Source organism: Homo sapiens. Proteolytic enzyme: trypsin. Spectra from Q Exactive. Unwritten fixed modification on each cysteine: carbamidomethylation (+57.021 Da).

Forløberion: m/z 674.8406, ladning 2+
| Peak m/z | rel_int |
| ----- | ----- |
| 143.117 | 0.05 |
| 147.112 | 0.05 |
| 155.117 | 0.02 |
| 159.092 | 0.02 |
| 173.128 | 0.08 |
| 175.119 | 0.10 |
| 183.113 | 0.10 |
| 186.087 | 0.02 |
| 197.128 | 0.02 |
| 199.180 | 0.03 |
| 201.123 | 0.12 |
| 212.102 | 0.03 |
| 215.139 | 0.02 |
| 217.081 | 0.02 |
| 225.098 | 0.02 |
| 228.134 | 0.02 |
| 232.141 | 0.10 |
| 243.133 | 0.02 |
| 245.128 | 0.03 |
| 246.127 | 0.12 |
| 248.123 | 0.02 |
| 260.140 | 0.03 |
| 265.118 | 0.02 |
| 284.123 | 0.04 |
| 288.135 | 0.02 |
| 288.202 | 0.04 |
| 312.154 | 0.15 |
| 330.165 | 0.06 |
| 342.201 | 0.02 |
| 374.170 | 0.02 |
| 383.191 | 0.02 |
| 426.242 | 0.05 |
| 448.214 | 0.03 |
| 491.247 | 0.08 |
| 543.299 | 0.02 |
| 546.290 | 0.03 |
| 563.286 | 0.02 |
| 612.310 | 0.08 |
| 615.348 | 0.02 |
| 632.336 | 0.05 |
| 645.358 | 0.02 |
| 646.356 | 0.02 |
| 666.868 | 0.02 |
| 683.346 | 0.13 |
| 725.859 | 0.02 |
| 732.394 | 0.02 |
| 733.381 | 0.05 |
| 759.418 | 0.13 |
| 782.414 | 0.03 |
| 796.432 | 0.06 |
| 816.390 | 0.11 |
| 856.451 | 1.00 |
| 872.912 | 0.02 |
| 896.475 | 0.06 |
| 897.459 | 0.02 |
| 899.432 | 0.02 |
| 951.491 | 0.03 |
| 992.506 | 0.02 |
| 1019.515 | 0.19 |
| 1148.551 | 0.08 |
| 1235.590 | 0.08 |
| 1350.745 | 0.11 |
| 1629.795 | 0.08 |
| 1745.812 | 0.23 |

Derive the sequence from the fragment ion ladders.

With a charge of 2+, the precursor at m/z 674.8406 amounts to 1347.667 Da as a neutral molecule.

With water plus a proton (19.018) as the starting point, the y ladder from the C-terminus reads:
y1 175.119: +156.101 = R
y2 288.202: +113.083 = L/I
y4 546.290: +258.088 = a mass that would fit E + E
y5 645.358: +99.068 = V
y7 856.451: +211.093 = a gap, perhaps N + P
y8 1019.515: +163.064 = Y
y9 1148.551: +129.036 = E
y10 1235.590: +87.039 = S
From: last y ion; to: whole peptide (MH+); difference: 113.08 = L/I

b series | from N-terminus | start H+ (1.007):
b2 201.123: +200.116 = a gap, perhaps L/I + S, or T + V
b3 330.165: +129.042 = E

Partial sequence: LSEY[211.093]V[258.088]LR. L = Leu or Ile.

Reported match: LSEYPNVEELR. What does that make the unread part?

PN weighs 211.096, for the gap of 211.093.
EE weighs 258.085, for the gap of 258.088.
The whole peptide comes to 1347.667 Da, against 1347.667 measured.

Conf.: 0.99
Identified fragments: 856.451 is y7; 1019.515 is y8; 312.154 is b3-H2O; 201.123 is b2; 183.113 is b2-H2O; 175.119 is y1; 173.128 is a2; 1235.590 is y10; 1148.551 is y9; 330.165 is b3; 288.202 is y2; 546.290 is y4; 212.102 is PN internal; 217.081 is SE internal; 645.358 is y5; 243.133 is EL internal; 215.139 is EL-CO internal